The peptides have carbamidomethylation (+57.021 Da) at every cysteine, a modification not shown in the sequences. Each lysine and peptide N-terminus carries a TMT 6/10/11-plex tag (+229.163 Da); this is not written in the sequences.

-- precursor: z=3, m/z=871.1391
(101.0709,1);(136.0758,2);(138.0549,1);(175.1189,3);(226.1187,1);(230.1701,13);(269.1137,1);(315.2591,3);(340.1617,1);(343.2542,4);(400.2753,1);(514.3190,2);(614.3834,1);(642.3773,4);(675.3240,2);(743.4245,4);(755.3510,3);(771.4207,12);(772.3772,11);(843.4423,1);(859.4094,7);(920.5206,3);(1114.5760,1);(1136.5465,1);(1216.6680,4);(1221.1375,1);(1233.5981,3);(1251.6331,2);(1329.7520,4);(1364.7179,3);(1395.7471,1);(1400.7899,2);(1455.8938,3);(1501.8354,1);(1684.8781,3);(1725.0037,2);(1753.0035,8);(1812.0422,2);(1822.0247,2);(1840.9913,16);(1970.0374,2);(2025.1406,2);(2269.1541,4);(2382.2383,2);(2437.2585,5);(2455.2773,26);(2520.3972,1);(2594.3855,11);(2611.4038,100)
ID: LGNQEPGGQTALKSPPGVCSR, very strong, 99%
Precursor mass error: +0.0 ppm; Share of listed intensity explained: 75%; Bond coverage: 13 of 20; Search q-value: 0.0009; Protein's organism: Homo sapiens
Interpreted peaks: 101.0709: imm(Q) | 175.1189: y1 | 230.1701: tag ion | 315.2591: a1 | 340.1617: int PGGQ | 343.2542: b1 | 400.2753: b2 | 514.3190: b3 | 614.3834: a4 | 642.3773: b4 | 675.3240: y6 | 743.4245: a5 | 755.3510: y7-NH3 | 771.4207: b5 | 772.3772: y7 | 859.4094: y8 | 920.5206: b14 2+ | 1216.6680: y9 | 1329.7520: y10 | 1395.7471: b12 | 1400.7899: y11 | 1501.8354: y12 | 1725.0037: a13 | 1753.0035: b13 | 1822.0247: b14-H2O | 1840.9913: y16 | 1970.0374: y17 | 2269.1541: y20 | 2611.4038: p

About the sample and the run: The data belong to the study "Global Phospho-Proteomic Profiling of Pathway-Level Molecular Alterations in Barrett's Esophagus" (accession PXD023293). The biological material was derived from Homo sapiens. Experimental condition: material: esophageal biopsy; multiplexed: Barrett's esophagus, paired adjacent normal and non-Barrett's control biopsies. The digest was prepared with trypsin. Acquired on Q Exactive HF-X. The software merged each recognised isotope cluster into one peak at charge 1.